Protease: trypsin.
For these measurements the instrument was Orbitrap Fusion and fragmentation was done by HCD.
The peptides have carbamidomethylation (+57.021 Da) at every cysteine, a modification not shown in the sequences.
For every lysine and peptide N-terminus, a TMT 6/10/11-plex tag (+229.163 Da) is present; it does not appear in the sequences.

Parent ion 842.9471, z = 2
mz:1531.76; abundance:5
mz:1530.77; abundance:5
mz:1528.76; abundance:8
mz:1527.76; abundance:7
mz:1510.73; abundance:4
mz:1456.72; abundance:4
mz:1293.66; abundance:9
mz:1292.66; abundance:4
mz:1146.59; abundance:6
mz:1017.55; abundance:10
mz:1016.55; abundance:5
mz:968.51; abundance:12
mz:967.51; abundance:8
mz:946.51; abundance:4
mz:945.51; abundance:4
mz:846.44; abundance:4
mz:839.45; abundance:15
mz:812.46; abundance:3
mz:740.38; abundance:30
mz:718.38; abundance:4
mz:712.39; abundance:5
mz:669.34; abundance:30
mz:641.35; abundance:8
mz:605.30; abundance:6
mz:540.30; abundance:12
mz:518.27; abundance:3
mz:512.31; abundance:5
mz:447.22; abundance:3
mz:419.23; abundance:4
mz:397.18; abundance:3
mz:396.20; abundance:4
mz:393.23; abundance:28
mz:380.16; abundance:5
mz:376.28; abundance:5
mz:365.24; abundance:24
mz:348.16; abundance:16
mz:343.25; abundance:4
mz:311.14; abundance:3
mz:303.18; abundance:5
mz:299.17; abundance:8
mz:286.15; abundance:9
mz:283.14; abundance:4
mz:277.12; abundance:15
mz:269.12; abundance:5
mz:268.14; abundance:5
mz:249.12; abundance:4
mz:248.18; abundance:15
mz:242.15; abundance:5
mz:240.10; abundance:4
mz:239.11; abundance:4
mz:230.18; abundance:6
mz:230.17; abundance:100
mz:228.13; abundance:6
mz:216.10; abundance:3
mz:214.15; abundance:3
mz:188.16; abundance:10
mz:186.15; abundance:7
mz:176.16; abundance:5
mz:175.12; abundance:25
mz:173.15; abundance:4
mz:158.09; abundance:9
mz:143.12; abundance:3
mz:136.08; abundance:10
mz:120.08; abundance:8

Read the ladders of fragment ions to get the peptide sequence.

Precursor m/z 842.9471, charge 2+, neutral mass 1683.880 Da.

y series, read from the C-terminus, starting from water plus a proton (19.018):
y1 175.12: +156.10 = R
y2 303.18: +128.06 = Q
y4 518.27: +215.09 = tentatively N + T, or Q + S, order unknown
y5 605.30: +87.03 = S
y6 718.38: +113.08 = L/I
y7 846.44: +128.06 = Q
y8 945.51: +99.07 = V
y9 1016.55: +71.04 = A
y11 1292.66: +276.11 = tentatively E + F, order unknown
Subtract the last y ion from the whole peptide (MH+): 392.23 = Y with the terminal +229.16

The b series goes from the N-terminus, and its starting value is a proton (1.007):
b1 393.23: +392.22 = Y with the terminal +229.16
b2 540.30: +147.07 = F
b3 669.34: +129.04 = E
b4 740.38: +71.04 = A
b5 839.45: +99.07 = V
b6 967.51: +128.06 = Q

What the steps support is YFEAVQLS<gap 215.09>QR; they leave the rest open. I and L are not distinguished.

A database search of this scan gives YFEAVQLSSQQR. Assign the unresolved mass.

- SQ: calculated 215.091, observed 215.09
The whole peptide comes to 1683.878 Da, against 1683.880 measured.

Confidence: 0.99
Ions assigned: F immonium (120.08) | Y immonium (136.08) | y1-NH3+ (158.09) | y1+ (175.12) | internal-QL-CO (214.15) | internal-SQ (216.10) | internal-VQ (228.13) | intact tag (230.17) | internal-QL (242.15) | internal-FE-CO (249.12) | internal-FE (277.12) | y2-NH3+ (286.15) | internal-AVQ (299.17) | y2+ (303.18) | internal-FEA (348.16) | a1+ (365.24) | b1+ (393.23) | internal-FEAV (447.22) | a2+ (512.31) | y4+ (518.27) | b2+ (540.30) | y5+ (605.30) | a3+ (641.35) | b3+ (669.34) | a4+ (712.39) | y6+ (718.38) | b4+ (740.38) | b5+ (839.45) | y7+ (846.44) | y8+ (945.51) | y8+ 13C (946.51) | b6+ (967.51) | y9+ (1016.55) | y11+ (1292.66)